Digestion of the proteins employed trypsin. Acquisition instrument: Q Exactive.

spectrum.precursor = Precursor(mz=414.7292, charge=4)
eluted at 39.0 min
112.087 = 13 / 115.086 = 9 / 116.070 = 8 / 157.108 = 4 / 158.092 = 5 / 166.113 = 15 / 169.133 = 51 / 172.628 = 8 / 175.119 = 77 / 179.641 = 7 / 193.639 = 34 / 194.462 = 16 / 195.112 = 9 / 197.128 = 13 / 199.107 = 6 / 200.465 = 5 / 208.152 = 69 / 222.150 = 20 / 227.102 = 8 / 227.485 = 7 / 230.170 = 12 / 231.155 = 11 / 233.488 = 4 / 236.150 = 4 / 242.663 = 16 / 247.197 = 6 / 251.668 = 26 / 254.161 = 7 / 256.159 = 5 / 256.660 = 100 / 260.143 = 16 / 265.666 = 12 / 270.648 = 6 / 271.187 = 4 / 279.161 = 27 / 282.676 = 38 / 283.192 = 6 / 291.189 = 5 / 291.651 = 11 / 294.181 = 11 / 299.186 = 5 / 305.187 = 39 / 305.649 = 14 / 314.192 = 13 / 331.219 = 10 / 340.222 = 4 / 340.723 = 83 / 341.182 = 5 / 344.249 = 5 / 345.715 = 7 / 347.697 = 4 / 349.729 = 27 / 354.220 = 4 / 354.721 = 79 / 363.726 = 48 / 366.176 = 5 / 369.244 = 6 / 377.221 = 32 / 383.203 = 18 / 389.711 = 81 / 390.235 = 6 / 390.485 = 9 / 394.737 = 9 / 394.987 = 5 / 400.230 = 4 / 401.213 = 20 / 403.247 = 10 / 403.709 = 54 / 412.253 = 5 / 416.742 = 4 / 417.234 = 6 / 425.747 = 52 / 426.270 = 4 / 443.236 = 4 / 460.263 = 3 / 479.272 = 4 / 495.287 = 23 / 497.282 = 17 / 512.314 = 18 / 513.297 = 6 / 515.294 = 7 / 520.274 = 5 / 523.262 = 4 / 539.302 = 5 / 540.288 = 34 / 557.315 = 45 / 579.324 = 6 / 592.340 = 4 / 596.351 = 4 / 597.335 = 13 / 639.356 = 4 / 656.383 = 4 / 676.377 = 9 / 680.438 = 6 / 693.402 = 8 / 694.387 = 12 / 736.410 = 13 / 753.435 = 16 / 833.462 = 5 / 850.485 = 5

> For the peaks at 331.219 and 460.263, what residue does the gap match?
Difference 129.044, in line with glutamate (E) (residue mass 129.043).

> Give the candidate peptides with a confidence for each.
[TMT6plex]-RGS[Phospho]PVPPVPERR, probability 99%

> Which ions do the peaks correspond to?
y1 = 175.119, y2 = 331.219, y2++ = 166.113, y3 = 460.263, y4 = 557.315, y4++ = 279.161, y5 = 656.383, y6 = 753.435, y6++ = 377.221, y7 = 850.485, y7++ = 425.747, b1++ = 193.639, b2++ = 222.150, b3++ = 305.649, b5++ = 403.709, y1-H2O = 157.108, y1-NH3 = 158.092, y2-NH3 = 314.192, y3-NH3 = 443.236, y4-H2O = 539.302, y4-NH3 = 540.288, y4-NH3++ = 270.648, y5-NH3 = 639.356, y6-NH3 = 736.410, y7-NH3 = 833.462, y7-H2O++ = 416.742, y7-NH3++ = 417.234, y9-NH3++ = 515.294, b2-NH3 = 426.270, b3-H3PO4 = 512.314, b3-H3PO4++ = 256.660, b4-H3PO4++ = 305.187, b5-H3PO4++ = 354.721, b6-H3PO4++ = 403.247, parent-H3PO4++++ = 390.235, internal-PV-CO = 169.133, internal-PP = 195.112, internal-PV = 197.128, internal-PE-CO = 199.107, internal-PE = 227.102, internal-PVP = 294.181, internal-PER = 383.203, internal-PPVPE = 520.274, internal-PVPER = 579.324, internal-PPVPER = 676.377, imm(R-NH3) = 112.087, cleaved tag = 230.170, parent-H3PO4++++ 13C = 390.485

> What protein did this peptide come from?
Protein FAM83H (FAM83H, Q6ZRV2), residues 912 to 923.

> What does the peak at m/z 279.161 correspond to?
m/z: 279.161 | Ion: y4++ | Description: the last 4 residues (PERR), charge 2+

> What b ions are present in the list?
b1, b2, b3 and b5.